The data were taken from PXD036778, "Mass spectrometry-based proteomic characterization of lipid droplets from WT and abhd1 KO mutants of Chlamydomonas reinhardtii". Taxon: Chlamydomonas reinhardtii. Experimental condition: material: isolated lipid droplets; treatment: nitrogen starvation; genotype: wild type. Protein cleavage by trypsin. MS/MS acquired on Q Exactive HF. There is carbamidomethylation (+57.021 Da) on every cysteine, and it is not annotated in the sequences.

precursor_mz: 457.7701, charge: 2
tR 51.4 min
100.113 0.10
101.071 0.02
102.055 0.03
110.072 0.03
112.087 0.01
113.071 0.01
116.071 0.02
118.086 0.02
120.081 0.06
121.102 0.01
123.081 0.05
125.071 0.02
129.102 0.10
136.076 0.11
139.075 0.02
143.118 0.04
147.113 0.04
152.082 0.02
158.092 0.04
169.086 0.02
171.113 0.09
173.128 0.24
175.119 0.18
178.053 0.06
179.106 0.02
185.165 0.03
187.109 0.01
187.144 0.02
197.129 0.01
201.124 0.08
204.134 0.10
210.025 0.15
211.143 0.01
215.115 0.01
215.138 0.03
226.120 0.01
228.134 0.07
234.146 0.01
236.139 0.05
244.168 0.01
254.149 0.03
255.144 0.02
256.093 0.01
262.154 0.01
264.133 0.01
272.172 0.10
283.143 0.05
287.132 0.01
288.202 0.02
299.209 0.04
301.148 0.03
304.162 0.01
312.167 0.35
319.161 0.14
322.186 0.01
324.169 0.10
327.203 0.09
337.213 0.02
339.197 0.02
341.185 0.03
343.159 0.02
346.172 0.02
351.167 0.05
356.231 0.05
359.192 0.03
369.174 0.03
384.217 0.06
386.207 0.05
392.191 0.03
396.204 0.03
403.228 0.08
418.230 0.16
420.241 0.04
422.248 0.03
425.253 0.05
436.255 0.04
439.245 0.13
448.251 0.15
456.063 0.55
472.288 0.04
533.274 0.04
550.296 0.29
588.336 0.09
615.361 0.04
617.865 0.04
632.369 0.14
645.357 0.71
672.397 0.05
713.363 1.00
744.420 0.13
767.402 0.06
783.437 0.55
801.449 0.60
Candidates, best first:
1. IGVGGIVDGK	99%
Mass error: +2.6 ppm
Share of listed intensity explained: 35%
Backbone bonds with an ion: 8 of 9
Source protein: Uncharacterized protein (CHLRE_16g657300v5, A8J8I3)
Residues: 259-268
Neutral mass: 913.526 Da
Marked peaks:
y1 +K 147.113
y2 +G 204.134
y3 +D 319.161
y4 +V 418.230
y6 +GI 588.336
y7 +G 645.357
y8 +V 744.420
y9 +G 801.449
b2 +IG 171.113
b4 +VG 327.203
y1-18 129.102
y2-17 187.109
y3-18 301.148
y9-18 783.437
a2 143.118
a4 299.209
internal GGI 228.134